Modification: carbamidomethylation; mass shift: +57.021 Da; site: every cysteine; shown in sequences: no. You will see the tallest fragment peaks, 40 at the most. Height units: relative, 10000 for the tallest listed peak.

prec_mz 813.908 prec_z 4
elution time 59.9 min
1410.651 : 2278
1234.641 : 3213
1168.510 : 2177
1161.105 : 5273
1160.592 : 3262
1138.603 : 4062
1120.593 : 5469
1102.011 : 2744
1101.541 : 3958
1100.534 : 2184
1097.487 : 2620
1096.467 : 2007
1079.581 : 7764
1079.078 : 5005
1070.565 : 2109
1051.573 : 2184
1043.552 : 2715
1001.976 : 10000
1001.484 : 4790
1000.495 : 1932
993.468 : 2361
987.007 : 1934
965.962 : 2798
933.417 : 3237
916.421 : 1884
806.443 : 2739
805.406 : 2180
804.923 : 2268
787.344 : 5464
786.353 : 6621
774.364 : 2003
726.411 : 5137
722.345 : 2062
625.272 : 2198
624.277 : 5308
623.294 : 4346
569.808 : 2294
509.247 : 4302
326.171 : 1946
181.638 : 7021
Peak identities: 509.247 y4 | 623.294 y5 | 786.353 y6 | 933.417 y7 | 1096.467 y8 | 965.962 y16++ | 1001.484 y17++ | 1101.541 y19++ | 726.411 b6 | 1051.573 b9 | 1138.603 b10 | 569.808 b10++ | 987.007 b18++ | 1043.552 b19++ | 1079.078 b20++ | 1160.592 b21++ | 806.443 b7-NH3 | 1120.593 b10-H2O | 1070.565 b20-NH3++ | 326.171 internal PLD | 1079.581 b20++ isotope
Candidate: KLNLQEPLDSIATSPVHELAYFYNGYNR (90%)
Theoretical neutral mass: 3251.6251 Da
Explained intensity: 55%
Bonds covered: 12 of 27
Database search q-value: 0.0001
Organism: Saccharomyces cerevisiae

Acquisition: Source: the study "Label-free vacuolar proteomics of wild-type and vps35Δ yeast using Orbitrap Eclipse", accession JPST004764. Taxonomy: Saccharomyces cerevisiae. Conditions of this sample: strain: BY4741; material: isolated vacuoles; genotype: vps35 deletion; time: stationary phase. Proteins were cut into peptides with trypsin. Recorded with HCD fragmentation (instrument: Orbitrap Eclipse).